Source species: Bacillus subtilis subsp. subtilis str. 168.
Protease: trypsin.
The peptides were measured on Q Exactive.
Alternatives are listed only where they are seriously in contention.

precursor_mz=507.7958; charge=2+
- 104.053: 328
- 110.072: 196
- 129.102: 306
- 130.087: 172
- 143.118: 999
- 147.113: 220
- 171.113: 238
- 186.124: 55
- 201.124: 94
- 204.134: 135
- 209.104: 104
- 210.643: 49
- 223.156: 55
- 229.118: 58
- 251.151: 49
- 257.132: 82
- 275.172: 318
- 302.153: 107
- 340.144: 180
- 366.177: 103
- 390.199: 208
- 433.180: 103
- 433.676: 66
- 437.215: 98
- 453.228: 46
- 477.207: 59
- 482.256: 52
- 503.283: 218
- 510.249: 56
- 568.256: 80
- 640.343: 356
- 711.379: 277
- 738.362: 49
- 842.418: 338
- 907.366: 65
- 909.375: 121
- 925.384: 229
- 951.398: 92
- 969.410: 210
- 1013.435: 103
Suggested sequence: VQ[+0.9840]AIVNELK
Confidence: leaning, 65%
Other contenders: another sequence or form - doubtful, 35%
Precursor neutral mass: 1013.577 Da
Interpreted peaks: 147.11: y1+; 503.28: y4+; 229.12: b2+; 129.10: y1-H2O+; 130.09: y1-NH3+; 738.36: b7-NH3+; 201.12: a2+